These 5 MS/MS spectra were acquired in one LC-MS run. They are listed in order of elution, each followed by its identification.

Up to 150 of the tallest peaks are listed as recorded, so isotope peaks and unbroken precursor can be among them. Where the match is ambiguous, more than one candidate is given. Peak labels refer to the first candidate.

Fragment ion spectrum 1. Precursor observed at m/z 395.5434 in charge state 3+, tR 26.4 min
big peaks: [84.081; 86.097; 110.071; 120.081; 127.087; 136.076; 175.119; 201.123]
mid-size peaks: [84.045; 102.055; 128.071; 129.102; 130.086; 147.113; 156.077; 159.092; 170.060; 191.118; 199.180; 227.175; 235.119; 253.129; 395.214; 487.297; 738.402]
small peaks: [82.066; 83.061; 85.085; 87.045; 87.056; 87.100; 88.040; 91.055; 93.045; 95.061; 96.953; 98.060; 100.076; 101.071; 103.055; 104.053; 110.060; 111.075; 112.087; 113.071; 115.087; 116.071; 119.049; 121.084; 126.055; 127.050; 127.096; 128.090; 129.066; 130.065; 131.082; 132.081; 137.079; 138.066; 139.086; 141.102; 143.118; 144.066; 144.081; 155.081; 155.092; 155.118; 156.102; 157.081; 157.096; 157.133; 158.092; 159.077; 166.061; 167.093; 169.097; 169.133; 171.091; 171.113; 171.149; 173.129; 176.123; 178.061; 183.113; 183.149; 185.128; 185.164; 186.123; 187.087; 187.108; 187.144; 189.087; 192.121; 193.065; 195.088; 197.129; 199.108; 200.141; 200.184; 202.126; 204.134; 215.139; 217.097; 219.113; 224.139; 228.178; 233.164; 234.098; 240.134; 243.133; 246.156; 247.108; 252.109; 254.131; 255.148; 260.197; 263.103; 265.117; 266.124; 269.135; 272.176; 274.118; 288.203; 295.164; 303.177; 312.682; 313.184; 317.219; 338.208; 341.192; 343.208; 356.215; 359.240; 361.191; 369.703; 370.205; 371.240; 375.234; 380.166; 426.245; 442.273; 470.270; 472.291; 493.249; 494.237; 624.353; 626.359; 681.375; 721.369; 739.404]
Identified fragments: 175.119 -> y1 +R | 246.156 -> y2 +A | 359.240 -> y3 +I | 487.297 -> y4 +Q | 624.353 -> y5 +H | 312.682 -> y5++ | 681.375 -> y6 +G | 341.192 -> y6++ | 738.402 -> y7 +G | 369.703 -> y7++ | 426.245 -> y8++ +L | 219.113 -> b2 +AF | 158.092 -> y1-NH3 | 470.270 -> y4-NH3 | 721.369 -> y7-NH3 | 361.191 -> y7-NH3++ | 191.118 -> a2 | 143.118 -> internal LG-CO | 157.133 -> internal IA-CO | 167.093 -> internal GH-CO | 171.113 -> internal LG | 185.128 -> internal IA | 195.088 -> internal GH | 252.109 -> internal GGH | 263.103 -> internal FD | 266.124 -> internal HQ | 313.184 -> internal QIA | 380.166 -> internal GGHQ | 84.045 -> imm Q-NH3 | 86.097 -> imm L/I | 88.040 -> imm D | 101.071 -> imm Q | 110.071 -> imm H | 112.087 -> imm R-NH3 | 120.081 -> imm F | 87.100 -> imm L/I isotope | 111.075 -> imm H isotope | 121.084 -> imm F isotope | 176.123 -> y1 isotope | 192.121 -> a2 isotope | 370.205 -> y7++ isotope | 739.404 -> y7 isotope
Candidate: AFDLGGHQIAR
Reliability: 99%
Modified residues: none; Elemental formula: C52H81N17O15; Error: -1.2 ppm

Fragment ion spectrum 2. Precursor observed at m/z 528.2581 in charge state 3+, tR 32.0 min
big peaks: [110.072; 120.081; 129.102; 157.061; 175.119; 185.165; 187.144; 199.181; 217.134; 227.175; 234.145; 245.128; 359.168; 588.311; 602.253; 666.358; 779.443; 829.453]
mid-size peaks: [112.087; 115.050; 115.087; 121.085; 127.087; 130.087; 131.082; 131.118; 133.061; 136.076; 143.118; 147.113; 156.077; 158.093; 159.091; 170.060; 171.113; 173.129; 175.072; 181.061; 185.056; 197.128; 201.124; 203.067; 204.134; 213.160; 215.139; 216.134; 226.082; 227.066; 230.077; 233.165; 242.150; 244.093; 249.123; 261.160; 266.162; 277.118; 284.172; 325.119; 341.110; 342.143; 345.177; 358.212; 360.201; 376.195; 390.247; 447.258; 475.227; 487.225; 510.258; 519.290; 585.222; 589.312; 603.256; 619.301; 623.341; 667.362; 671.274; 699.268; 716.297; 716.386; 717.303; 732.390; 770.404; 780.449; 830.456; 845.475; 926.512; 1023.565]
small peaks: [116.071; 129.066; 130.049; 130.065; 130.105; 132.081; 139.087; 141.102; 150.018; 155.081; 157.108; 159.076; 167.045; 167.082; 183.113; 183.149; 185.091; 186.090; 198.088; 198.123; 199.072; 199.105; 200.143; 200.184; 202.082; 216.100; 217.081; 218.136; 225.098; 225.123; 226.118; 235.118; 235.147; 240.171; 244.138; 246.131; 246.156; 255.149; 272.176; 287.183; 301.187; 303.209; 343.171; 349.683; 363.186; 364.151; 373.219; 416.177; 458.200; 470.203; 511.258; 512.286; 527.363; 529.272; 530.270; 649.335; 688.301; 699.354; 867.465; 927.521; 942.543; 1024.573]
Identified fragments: 175.119 -> y1 +R | 390.247 -> y3 +SK | 519.290 -> y4 +E | 666.358 -> y5 +F | 779.443 -> y6 +I | 926.512 -> y7 +F | 1023.565 -> y8 +P | 512.286 -> y8++ | 203.067 -> b2 +SD | 157.108 -> y1-H2O | 158.093 -> y1-NH3 | 373.219 -> y3-NH3 | 649.335 -> y5-NH3 | 185.056 -> b2-H2O | 175.072 -> a2 | 345.177 -> internal ESK | 358.212 -> internal PFI | 364.151 -> internal FES | 112.087 -> imm R-NH3 | 120.081 -> imm F | 121.085 -> imm F isotope | 667.362 -> y5 isotope | 780.449 -> y6 isotope | 927.521 -> y7 isotope | 1024.573 -> y8 isotope
Candidate: SDQDNPFIFESKR
Reliability: 90%
Modified residues: none; Elemental formula: C69H103N19O24; Error: +6.4 ppm

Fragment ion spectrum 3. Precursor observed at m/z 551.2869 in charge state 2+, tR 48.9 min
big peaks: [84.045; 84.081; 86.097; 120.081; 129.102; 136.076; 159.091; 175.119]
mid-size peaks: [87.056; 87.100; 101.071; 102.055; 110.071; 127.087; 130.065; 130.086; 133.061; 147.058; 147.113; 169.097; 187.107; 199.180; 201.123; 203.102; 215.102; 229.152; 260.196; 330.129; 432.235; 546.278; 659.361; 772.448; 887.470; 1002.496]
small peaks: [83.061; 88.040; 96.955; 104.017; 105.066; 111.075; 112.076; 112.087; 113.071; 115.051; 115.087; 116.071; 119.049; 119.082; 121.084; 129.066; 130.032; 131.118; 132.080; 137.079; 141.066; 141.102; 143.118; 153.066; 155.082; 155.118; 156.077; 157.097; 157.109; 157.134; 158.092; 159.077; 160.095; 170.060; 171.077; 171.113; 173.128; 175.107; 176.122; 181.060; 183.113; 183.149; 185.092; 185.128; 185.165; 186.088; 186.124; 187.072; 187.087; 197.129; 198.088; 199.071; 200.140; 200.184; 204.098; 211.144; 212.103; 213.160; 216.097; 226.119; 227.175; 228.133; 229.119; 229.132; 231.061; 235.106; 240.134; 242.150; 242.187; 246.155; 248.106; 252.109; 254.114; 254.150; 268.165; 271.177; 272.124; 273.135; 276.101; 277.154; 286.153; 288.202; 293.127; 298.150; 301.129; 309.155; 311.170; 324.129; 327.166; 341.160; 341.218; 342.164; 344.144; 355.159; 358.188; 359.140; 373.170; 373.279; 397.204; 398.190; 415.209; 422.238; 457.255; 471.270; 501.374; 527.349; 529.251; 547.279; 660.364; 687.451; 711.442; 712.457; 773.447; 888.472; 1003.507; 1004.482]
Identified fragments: 175.119 -> y1 +R | 246.155 -> y2 +A | 432.235 -> y3 +W | 546.278 -> y4 +N | 659.361 -> y5 +L | 772.448 -> y6 +L | 887.470 -> y7 +D | 1002.496 -> y8 +D | 215.102 -> b2 +VD | 330.129 -> b3 +D | 157.109 -> y1-H2O | 158.092 -> y1-NH3 | 229.132 -> y2-NH3 | 415.209 -> y3-NH3 | 529.251 -> y4-NH3 | 187.107 -> a2 | 341.218 -> internal LLN | 344.144 -> internal DDL | 86.097 -> imm L/I | 87.056 -> imm N | 88.040 -> imm D | 112.087 -> imm R-NH3 | 159.091 -> imm W | 87.100 -> imm L/I isotope | 160.095 -> imm W isotope | 176.122 -> y1 isotope | 547.279 -> y4 isotope | 660.364 -> y5 isotope | 773.447 -> y6 isotope | 888.472 -> y7 isotope | 1003.507 -> y8 isotope
Candidate: VDDLLNWAR
Reliability: 99%
Modified residues: none; Elemental formula: C49H76N14O15; Error: -2.0 ppm

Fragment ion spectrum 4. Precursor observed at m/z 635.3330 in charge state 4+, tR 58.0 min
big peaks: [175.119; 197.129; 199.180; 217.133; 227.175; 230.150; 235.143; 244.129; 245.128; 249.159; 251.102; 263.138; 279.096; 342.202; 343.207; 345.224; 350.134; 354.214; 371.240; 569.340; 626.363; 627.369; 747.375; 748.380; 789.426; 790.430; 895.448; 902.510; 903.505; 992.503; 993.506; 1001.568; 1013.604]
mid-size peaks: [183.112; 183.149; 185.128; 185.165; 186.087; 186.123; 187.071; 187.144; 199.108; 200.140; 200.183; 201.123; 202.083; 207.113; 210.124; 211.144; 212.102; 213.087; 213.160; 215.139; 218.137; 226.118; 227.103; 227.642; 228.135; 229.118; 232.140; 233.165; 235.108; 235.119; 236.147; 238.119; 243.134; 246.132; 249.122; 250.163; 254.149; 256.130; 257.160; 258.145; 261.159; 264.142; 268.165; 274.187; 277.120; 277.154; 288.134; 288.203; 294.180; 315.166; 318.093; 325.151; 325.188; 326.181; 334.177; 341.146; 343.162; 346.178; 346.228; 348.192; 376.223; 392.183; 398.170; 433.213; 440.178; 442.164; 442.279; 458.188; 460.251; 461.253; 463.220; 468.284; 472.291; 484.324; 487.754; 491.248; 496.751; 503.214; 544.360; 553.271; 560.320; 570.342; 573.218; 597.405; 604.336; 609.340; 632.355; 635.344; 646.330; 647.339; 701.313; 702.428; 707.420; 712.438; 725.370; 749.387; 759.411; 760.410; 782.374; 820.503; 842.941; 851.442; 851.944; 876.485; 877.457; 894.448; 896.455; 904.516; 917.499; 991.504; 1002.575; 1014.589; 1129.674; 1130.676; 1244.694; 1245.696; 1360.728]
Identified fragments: 175.119 -> y1 +R | 274.187 -> y2 +V | 371.240 -> y3 +P | 186.123 -> y3++ | 472.291 -> y4 +T | 569.340 -> y5 +P | 626.363 -> y6 +G | 789.426 -> y7 +Y | 902.510 -> y8 +L | 1001.568 -> y9 +V | 1129.674 -> y10 +K | 1244.694 -> y11 +D | 759.411 -> y21+++ | 263.138 -> b2 +YV | 376.223 -> b3 +L | 604.336 -> b5 +LD | 992.503 -> b9 | 257.160 -> y2-NH3 | 354.214 -> y3-NH3 | 227.642 -> y4-H2O++ | 228.135 -> y4-NH3++ | 609.340 -> y6-NH3 | 877.457 -> y17-H2O++ | 245.128 -> b2-H2O | 235.143 -> a2 | 226.118 -> internal APG | 238.119 -> internal PGT-H2O | 256.130 -> internal PGT | 334.177 -> internal LYG | 342.202 -> internal LLD | 343.162 -> internal PGTS | 350.134 -> internal DYA | 392.183 -> internal LDY | 463.220 -> internal LDYA | 236.147 -> a2 isotope | 246.132 -> b2-H2O isotope | 264.142 -> b2 isotope | 570.342 -> y5 isotope | 627.369 -> y6 isotope | 790.430 -> y7 isotope | 993.506 -> b9 isotope | 1002.575 -> y9 isotope | 1130.676 -> y10 isotope | 1245.696 -> y11 isotope
Candidate: YVLLDYAPGTSNDKVLYGPTPVR
Reliability: 90%
Modified residues: none; Elemental formula: C117H180N28O35; Error: -5.4 ppm
Another precursor seems to contribute: LYPFTWDAVR, charge 2, m/z 634.33; its peaks: 277.154 -> b2 | 345.224 -> y3 | 460.251 -> y4 | 646.330 -> y5 | 747.375 -> y6 | 894.448 -> y7 | 991.504 -> y8

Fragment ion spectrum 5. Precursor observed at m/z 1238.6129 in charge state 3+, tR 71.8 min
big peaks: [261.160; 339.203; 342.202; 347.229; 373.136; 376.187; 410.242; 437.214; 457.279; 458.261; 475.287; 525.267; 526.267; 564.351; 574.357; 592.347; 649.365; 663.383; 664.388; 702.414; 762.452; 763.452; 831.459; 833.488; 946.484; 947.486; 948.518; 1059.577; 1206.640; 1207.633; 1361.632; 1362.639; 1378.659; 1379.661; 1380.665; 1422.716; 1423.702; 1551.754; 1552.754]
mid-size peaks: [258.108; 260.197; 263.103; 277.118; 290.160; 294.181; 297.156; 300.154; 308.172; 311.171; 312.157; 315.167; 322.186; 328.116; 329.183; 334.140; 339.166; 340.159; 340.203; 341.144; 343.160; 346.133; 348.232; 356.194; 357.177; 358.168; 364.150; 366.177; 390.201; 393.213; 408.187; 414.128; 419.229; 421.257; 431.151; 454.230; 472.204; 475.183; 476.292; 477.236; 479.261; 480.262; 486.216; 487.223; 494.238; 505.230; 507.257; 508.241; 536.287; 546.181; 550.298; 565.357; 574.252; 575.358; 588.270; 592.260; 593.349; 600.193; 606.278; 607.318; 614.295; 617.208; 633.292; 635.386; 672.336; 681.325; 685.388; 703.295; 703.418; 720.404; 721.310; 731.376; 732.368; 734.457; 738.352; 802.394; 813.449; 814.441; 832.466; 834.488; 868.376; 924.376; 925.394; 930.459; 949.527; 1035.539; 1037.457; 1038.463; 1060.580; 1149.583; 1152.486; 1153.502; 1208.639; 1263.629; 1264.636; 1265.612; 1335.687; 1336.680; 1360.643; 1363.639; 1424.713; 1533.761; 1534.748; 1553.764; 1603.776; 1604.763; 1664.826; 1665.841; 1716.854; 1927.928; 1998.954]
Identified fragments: 260.197 -> y2 +IK | 347.229 -> y3 +S | 475.287 -> y4 +Q | 574.357 -> y5 +V | 702.414 -> y6 +Q | 831.459 -> y7 +E | 946.484 -> y8 +D | 1059.577 -> y9 +L | 1206.640 -> y10 +F | 1335.687 -> y11 +E | 1422.716 -> y12 +S | 1551.754 -> y13 +E | 1664.826 -> y14 +I | 342.202 -> b3 +LLD | 592.347 -> b5 +LH | 663.383 -> b6 +A | 762.452 -> b7 +V | 833.488 -> b8 +A | 948.518 -> b9 +D | 1035.539 -> b10 +S | 1149.583 -> b11 +N | 1263.629 -> b12 +N | 1378.659 -> b13 +D | 738.352 -> b14++ +P | 1603.776 -> b15 +Q | 802.394 -> b15++ | 1716.854 -> b16 +L | 457.279 -> y4-H2O | 458.261 -> y4-NH3 | 685.388 -> y6-NH3 | 813.449 -> y7-H2O | 814.441 -> y7-NH3 | 1533.761 -> y13-H2O | 1360.643 -> b13-H2O | 1361.632 -> b13-NH3 | 681.325 -> b13-NH3++ | 564.351 -> a5 | 635.386 -> a6 | 734.457 -> a7 | 258.108 -> internal EQ | 261.160 -> internal FI | 263.103 -> internal DF | 277.118 -> internal EF | 297.156 -> internal VQS-H2O | 300.154 -> internal LAD | 308.172 -> internal HAV | 311.171 -> internal QSI-H2O | 315.167 -> internal VQS | 322.186 -> internal LHA | 329.183 -> internal QSI | 334.140 -> internal ADF | 339.166 -> internal EQV-H2O | 339.203 -> internal PQL | 341.144 -> internal DPQ | 356.194 -> internal QVQ | 357.177 -> internal EQV | 364.150 -> internal SEF | 366.177 -> internal DLH | 373.136 -> internal DEQ | 376.187 -> internal DFI | 390.201 -> internal FIE | 410.242 -> internal PQLA | 421.257 -> internal LHAV | 431.151 -> internal DSNN | 437.214 -> internal DLHA | 454.230 -> internal DPQL | 472.204 -> internal DEQV | 477.236 -> internal FIES | 479.261 -> internal LDLH | 505.230 -> internal DFIE | 525.267 -> internal PQLAD | 672.336 -> internal PQLADF | 340.203 -> internal PQL isotope | 348.232 -> y3 isotope | 476.292 -> y4 isotope | 526.267 -> internal PQLAD isotope | 565.357 -> a5 isotope | 575.358 -> y5 isotope | 593.349 -> b5 isotope | 664.388 -> b6 isotope | 703.418 -> y6 isotope | 763.452 -> b7 isotope | 832.466 -> y7 isotope | 834.488 -> b8 isotope | 947.486 -> y8 isotope | 949.527 -> b9 isotope | 1060.580 -> y9 isotope | 1264.636 -> b12 isotope | 1336.680 -> y11 isotope | 1362.639 -> b13-NH3 isotope | 1363.639 -> b13-NH3 2nd isotope | 1379.661 -> b13 isotope | 1380.665 -> b13 2nd isotope | 1552.754 -> y13 isotope | 1553.764 -> y13 2nd isotope | 1665.841 -> y14 isotope
Candidate: LLDLHAVADSNNDPQLADFIESEFLDEQVQSIK
Reliability: 99%
Modified residues: none; Elemental formula: C163H253N41O58; Error: +1.6 ppm

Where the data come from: Digestion was done with trypsin. Fragmentation by HCD.